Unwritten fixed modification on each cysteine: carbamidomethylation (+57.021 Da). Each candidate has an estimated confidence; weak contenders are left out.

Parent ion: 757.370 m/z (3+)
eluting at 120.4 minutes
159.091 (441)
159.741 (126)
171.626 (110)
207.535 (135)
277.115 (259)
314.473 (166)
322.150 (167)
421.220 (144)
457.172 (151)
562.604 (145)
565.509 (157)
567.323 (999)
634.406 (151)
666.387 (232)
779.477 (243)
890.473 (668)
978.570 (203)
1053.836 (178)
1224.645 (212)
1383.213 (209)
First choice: GGDWGSLICTNMAQLVPSHVK
ID confidence: tentative
Identified fragments:
159.091	immonium W
322.150	internal PSH
421.220	internal VPSH
567.323	y5
666.387	y6
779.477	y7
890.473	y16-18^2
978.570	y9

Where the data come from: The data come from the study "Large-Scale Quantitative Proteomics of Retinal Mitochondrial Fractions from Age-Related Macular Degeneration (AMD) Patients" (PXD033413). The material is from Homo sapiens. Recorded for this sample: material: retinal pigment epithelium, organelle-enriched fraction; clinical group: early AMD (Minnesota Grading System stage 2). Proteins were proteolysed with trypsin. Acquired on Orbitrap Fusion Lumos.